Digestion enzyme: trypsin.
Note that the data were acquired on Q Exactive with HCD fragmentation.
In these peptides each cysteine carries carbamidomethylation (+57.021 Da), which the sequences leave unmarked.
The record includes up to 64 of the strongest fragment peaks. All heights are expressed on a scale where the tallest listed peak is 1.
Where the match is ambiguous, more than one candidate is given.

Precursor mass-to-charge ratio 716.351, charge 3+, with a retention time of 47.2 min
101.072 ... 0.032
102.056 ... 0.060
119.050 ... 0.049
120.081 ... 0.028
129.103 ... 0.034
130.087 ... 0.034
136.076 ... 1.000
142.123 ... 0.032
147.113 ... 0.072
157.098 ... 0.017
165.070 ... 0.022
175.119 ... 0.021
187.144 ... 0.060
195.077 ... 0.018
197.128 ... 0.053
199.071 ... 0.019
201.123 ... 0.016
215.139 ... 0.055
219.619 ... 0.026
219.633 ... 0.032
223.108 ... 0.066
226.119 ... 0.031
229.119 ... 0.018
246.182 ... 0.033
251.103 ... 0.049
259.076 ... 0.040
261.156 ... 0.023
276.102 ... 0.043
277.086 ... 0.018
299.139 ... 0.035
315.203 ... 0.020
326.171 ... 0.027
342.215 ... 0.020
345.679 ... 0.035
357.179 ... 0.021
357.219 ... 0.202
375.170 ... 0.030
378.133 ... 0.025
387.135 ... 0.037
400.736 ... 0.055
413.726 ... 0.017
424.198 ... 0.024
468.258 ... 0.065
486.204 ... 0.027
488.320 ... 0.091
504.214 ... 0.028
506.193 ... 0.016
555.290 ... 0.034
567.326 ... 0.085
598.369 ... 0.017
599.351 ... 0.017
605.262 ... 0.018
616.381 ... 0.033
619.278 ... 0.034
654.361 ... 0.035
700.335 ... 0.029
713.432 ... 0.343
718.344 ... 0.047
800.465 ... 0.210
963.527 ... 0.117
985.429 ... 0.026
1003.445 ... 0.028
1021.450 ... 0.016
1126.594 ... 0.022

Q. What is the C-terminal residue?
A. Lysine (K).

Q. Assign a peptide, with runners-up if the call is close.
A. LTEM[Oxidation]QVESSYYSPQK[GG]VK
Match confidence: firm
Alternatives: none in contention

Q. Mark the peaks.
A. 147.113 is y1; 246.182 is y2; 488.320 is y3; 616.381 is y4; 713.432 is y5; 357.219 is y5^2; 800.465 is y6; 400.736 is y6^2; 963.527 is y7; 1126.594 is y8; 215.139 is b2; 619.278 is b5; 718.344 is b6; 1021.450 is b9; 129.103 is y1-H2O; 130.087 is y1-NH3; 598.369 is y4-H2O; 599.351 is y4-NH3; 555.290 is y8-NH3^2; 197.128 is b2-H2O; 326.171 is b3-H2O; 700.335 is b6-H2O; 1003.445 is b9-H2O; 187.144 is a2; 201.123 is internal-VE-CO; 223.108 is internal-SY-CO; 226.119 is internal-PQ; 229.119 is internal-VE; 251.103 is internal-SY; 259.076 is internal-EM[Oxidation]-H2O; 276.102 is internal-M[Oxidation]Q; 277.086 is internal-EM[Oxidation]; 342.215 is internal-K[GG]V; 357.179 is internal-QVE; 375.170 is internal-M[Oxidation]QV; 378.133 is internal-TEM[Oxidation]; 468.258 is internal-PQK[GG]; 504.214 is internal-EM[Oxidation]QV; 506.193 is internal-TEM[Oxidation]Q; 567.326 is internal-PQK[GG]V; 101.072 is imm Q; 102.056 is imm E; 136.076 is imm Y

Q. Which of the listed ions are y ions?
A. y1, y2, y3, y4, y5, y6, y7 and y8.

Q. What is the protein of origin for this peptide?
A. Intermembrane lipid transfer protein VPS13B (VPS13B, Q7Z7G8), residues 403 to 419.

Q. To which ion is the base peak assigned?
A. m/z: 136.076 | Ion: imm Y | Description: the immonium ion of tyrosine